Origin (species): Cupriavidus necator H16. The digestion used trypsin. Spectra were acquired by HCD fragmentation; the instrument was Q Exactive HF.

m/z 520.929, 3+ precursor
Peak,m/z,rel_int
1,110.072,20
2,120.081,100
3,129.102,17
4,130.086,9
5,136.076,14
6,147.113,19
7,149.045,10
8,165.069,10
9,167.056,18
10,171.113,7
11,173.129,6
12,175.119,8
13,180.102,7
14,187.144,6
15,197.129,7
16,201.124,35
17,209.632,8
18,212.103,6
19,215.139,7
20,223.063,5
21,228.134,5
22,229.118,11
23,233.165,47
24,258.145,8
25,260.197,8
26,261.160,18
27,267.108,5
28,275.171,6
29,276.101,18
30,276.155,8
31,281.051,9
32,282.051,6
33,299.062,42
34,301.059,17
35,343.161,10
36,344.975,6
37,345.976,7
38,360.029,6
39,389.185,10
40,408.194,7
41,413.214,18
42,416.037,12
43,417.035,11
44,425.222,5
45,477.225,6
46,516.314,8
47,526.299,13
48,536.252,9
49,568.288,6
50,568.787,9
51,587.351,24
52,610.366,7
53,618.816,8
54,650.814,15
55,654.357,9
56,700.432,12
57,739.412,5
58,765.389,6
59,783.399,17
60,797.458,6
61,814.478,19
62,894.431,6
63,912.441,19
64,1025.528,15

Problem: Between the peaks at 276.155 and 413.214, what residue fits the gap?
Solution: That is a gap of 137.059, so it matches histidine (H) (residue mass 137.059).

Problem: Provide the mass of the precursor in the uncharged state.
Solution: With 1.00728 as the proton mass, (m/z − 1.00728) × 3 = 1559.765 Da.

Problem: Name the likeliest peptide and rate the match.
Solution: FLM(ox)QLEEQLHEK, probability 99%

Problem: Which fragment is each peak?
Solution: immonium H 110.072 | immonium F 120.081 | y1-H2O 129.102 | y1-NH3 130.086 | y1 147.113 | a2 233.165 | y2-H2O 258.145 | b2 261.160 | int(HE) 267.108 | int(M(ox)Q) 276.101 | y2 276.155 | int(LM(ox)Q) 389.185 | b3 408.194 | y3 413.214 | y4 526.299 | b4 536.252 | y9-H2O 2+ 568.288 | y9-NH3 2+ 568.787 | y10-CH4SO 2+ 618.816 | y10 2+ 650.814 | y5 654.357 | y6-H2O 765.389 | y6 783.399 | y7-H2O 894.431 | y7 912.441 | y8 1025.528

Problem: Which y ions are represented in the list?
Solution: y1, y2, y3, y4, y5, y6, y7, y8 and y10.

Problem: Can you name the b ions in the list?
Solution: b2, b3 and b4.